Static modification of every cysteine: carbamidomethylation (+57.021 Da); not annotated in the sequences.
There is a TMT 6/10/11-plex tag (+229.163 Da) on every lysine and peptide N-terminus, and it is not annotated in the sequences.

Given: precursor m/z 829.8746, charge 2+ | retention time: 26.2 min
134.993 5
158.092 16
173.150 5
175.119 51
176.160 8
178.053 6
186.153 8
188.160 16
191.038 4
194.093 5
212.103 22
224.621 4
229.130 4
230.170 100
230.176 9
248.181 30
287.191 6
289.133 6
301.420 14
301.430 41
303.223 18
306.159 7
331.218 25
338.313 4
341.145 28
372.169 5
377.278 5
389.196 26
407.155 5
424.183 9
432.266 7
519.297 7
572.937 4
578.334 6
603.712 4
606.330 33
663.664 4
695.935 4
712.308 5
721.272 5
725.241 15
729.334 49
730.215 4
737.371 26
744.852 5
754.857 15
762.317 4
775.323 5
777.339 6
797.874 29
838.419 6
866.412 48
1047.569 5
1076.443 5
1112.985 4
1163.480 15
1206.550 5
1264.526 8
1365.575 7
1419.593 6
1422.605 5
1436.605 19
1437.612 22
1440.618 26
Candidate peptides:
#1 TTSSMEPNEM[+15.9949]MR: 98%
Elemental formula: C62[13C]4H112N17[15N]O25S3; Monoisotopic mass: 1657.7313 Da; Precursor error: +2.0 ppm; Intensity explained: 58%; Source protein: Serine/threonine-protein kinase MARK2 (Mark2, Q05512); Observed mass: 1657.735 Da; Residues whose order the peaks leave open: P7-E9
Ion assignments: 230.170 cleaved tag; 175.119 y1; 729.334 y6-CH4SO; 866.412 b6; 606.330 b4; 797.874 precursor-CH4SO++; 341.145 internal EPN; 737.371 b5; 389.196 y3-CH4SO; 331.218 b1; 303.223 a1; 158.092 y1-NH3; 1163.480 y10-CH4SO; 1264.526 y11-CH4SO; 519.297 b3; 306.159 y2; 432.266 b2; 578.334 a4; 289.133 y2-NH3; 838.419 a6; 1206.550 b9; 1076.443 y9-CH4SO; 775.323 y6-H2O

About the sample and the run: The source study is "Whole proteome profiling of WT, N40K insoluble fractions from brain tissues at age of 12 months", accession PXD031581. Sampled organism(s): Mus musculus. Sample details: run type: fraction series; material: hippocampus; time: 12 months of age; extract: RIPA-insoluble fraction (8 M urea, 2% SDS); tmt mix: wild type and N40K transgenic; fraction: 28. Cleavage enzyme: trypsin. The instrument was Q Exactive HF, and the fragmentation method was HCD.